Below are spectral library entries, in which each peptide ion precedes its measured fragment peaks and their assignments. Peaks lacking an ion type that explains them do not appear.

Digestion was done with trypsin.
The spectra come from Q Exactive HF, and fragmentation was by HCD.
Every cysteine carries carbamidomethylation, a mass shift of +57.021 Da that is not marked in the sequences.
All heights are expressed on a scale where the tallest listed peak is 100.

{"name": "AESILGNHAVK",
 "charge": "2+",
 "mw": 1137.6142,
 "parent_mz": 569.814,
 "peak_list": {"102.055": [11, "E immonium"],"110.072": [7, "H immonium"],"129.102": [35, "y1-H2O"],"130.087": [8, "y1-NH3"],"147.113": [25, "y1"],"173.092": [58, "a2"],"201.087": [66, "b2"],"246.182": [5, "y2"],"270.110": [49, "b3-H2O"],"288.121": [47, "b3"],"317.218": [7, "y3"],"369.715": [8, "y7(2+)"],"373.208": [8, "a4"],"380.168": [8, "internal GNHA"],"383.192": [38, "b4-H2O"],"401.200": [9, "b4"],"454.276": [7, "y4"],"460.768": [5, "y9-H2O(2+)"],"469.774": [10, "y9(2+)"],"608.313": [7, "y6-NH3"],"625.342": [90, "y6"],"738.428": [100, "y7"],"851.513": [8, "y8"],"938.540": [53, "y9"]}}
ID confidence: 99%

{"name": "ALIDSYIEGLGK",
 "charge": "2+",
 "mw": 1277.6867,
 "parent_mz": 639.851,
 "peak_list": {"129.102": [4, "y1-H2O"],"136.076": [10, "Y immonium"],"157.134": [100, "a2"],"185.129": [73, "b2"],"199.181": [7, "internal LI-CO"],"201.124": [8, "internal ID-CO"],"204.135": [16, "y2"],"227.175": [6, "internal LI"],"229.118": [15, "internal ID"],"298.213": [6, "b3"],"316.148": [5, "internal IDS"],"317.218": [6, "y3"],"366.130": [3, "internal DSY"],"374.240": [28, "y4"],"413.238": [7, "b4"],"479.216": [3, "internal IDSY"],"485.276": [2, "y5-H2O"],"503.282": [23, "y5"],"616.368": [20, "y6"],"779.431": [14, "y7"],"866.463": [40, "y8"],"963.485": [4, "y9-H2O"],"981.490": [82, "y9"],"1076.570": [2, "y10-H2O"],"1094.570": [43, "y10"]}}
ID confidence: 99%

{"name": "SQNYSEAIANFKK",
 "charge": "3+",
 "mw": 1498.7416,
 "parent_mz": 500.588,
 "peak_list": {"102.056": [3, "E immonium"],"120.081": [14, "F immonium"],"129.102": [29, "y1-H2O"],"130.086": [5, "y1-NH3"],"136.076": [100, "Y immonium"],"147.113": [14, "y1"],"199.072": [5, "b2-NH3"],"216.097": [23, "b2"],"288.119": [3, "internal SEA"],"299.172": [3, "internal IAN"],"304.183": [4, "y5(2+)"],"360.725": [3, "y6(2+)"],"370.209": [26, "internal AIAN"],"536.321": [5, "y4"],"607.359": [35, "y5"],"720.435": [22, "y6"],"791.472": [15, "y7"],"920.531": [4, "y8"],"1007.549": [16, "y9"]}}
ID confidence: 99%

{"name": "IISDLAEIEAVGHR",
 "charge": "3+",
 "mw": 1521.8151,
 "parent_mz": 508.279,
 "peak_list": {"102.056": [3, "E immonium"],"157.134": [4, "internal LA-CO"],"175.118": [12, "y1"],"185.129": [4, "internal LA"],"199.181": [100, "a2"],"201.086": [4, "internal AE"],"201.124": [3, "internal IS"],"203.067": [10, "internal SD"],"215.140": [3, "internal EI-CO"],"227.175": [22, "b2"],"243.134": [5, "internal EI"],"298.140": [5, "internal ISD-H2O"],"300.153": [3, "internal DLA"],"312.177": [3, "y2"],"314.170": [12, "internal LAE"],"316.150": [41, "internal ISD"],"369.200": [37, "y3"],"387.189": [18, "internal SDLA"],"429.235": [3, "b4"],"468.266": [22, "y4"],"491.260": [4, "y9(2+)"],"539.305": [36, "y5"],"547.803": [5, "y10(2+)"],"648.831": [13, "y12(2+)"],"650.332": [3, "y6-H2O"],"668.347": [54, "y6"],"781.432": [40, "y7"],"910.476": [44, "y8"],"981.514": [32, "y9"]}}
ID confidence: 99%

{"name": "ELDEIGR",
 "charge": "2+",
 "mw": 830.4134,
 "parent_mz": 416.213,
 "peak_list": {"102.055": [13, "a1"],"129.112": [3, "R immonium"],"158.092": [4, "y1-NH3"],"175.119": [15, "y1"],"215.113": [7, "y2-NH3"],"215.139": [56, "a2"],"217.081": [9, "internal DE-CO"],"225.123": [33, "b2-H2O"],"229.119": [2, "internal LD"],"232.140": [100, "y2"],"243.133": [2, "b2"],"245.076": [46, "internal DE"],"286.144": [8, "y5-H2O(2+)"],"328.198": [2, "y3-NH3"],"340.150": [22, "b3-H2O"],"345.224": [83, "y3"],"358.160": [3, "b3"],"456.259": [16, "y4-H2O"],"469.191": [2, "b4-H2O"],"474.267": [47, "y4"],"571.282": [10, "y5-H2O"],"589.294": [96, "y5"],"702.377": [2, "y6"]}}
ID confidence: 99%